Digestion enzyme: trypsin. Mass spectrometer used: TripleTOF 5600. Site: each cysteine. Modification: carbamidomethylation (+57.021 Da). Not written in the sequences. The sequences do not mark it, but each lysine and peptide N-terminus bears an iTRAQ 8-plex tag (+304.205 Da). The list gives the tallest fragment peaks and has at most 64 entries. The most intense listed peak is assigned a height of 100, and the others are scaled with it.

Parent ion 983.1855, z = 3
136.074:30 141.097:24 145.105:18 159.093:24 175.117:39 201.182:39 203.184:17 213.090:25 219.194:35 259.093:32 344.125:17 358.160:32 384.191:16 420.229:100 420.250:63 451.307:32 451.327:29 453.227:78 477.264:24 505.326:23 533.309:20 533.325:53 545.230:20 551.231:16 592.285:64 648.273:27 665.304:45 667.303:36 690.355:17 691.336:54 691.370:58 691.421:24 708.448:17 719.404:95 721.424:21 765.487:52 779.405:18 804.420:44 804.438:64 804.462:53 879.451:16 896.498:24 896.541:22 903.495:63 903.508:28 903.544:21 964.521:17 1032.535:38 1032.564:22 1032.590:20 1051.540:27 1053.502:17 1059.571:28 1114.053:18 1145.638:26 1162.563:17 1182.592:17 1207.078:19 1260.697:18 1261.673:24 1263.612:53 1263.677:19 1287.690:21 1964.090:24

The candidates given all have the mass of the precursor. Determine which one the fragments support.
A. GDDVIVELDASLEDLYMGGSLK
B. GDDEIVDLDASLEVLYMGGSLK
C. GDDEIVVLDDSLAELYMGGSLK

Final answer: A, GDDVIVELDASLEDLYMGGSLK.

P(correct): 99%
Matched peaks: 451.33: y1, 708.45: y4, 765.49: y5, 1059.57: y7, 1287.69: y9, 477.26: b2, 592.29: b3, 691.37: b4, 804.44: b5, 903.51: b6, 1032.56: b7, 1145.64: b8, 691.42: y4-NH3, 358.16: int ELD, 136.07: imm(Y)